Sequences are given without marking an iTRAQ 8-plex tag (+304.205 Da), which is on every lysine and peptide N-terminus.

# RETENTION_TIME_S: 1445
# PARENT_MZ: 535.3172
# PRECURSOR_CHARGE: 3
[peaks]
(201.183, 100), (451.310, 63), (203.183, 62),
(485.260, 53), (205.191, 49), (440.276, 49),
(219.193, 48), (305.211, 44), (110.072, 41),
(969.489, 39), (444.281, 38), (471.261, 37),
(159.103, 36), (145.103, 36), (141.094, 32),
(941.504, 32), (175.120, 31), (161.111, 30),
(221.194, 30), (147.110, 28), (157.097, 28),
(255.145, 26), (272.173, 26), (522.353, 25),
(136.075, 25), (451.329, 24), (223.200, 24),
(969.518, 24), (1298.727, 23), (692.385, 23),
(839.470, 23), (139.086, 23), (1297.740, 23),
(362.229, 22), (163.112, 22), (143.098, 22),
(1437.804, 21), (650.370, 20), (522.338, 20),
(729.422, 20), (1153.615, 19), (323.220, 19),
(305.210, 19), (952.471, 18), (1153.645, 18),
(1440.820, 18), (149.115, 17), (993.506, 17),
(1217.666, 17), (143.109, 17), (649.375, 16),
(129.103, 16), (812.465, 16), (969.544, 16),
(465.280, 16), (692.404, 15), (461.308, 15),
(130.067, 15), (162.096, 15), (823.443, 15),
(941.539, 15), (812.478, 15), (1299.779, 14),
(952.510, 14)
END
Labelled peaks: 451.310 [y1], 522.353 [y2], 461.308 [b1], 969.518 [b5], 485.260 [b5(2+)], 1153.645 [b7], 692.404 [b3-NH3], 823.443 [b4-NH3], 952.471 [b5-NH3], 305.211 [whole tag]
Matches:
  RFTMELAK (90%)
PTMs: only the fixed ones | Elemental formula: C58[13C]14H122N18[15N]2O18S | Monoisotopic mass: 1602.9377 Da | Precursor mass error: -4.9 ppm | Share of listed intensity explained: 17% | Backbone bonds with an ion: 4 of 7 | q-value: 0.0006 | Observed mass: 1602.930 Da

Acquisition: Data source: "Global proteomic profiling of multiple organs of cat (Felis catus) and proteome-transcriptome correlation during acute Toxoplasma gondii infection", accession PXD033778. Origin (species): Felis catus. Conditions of this sample: time: 7 days post-infection. Proteins were subjected to digestion with trypsin. Analysis was carried out on TripleTOF 5600.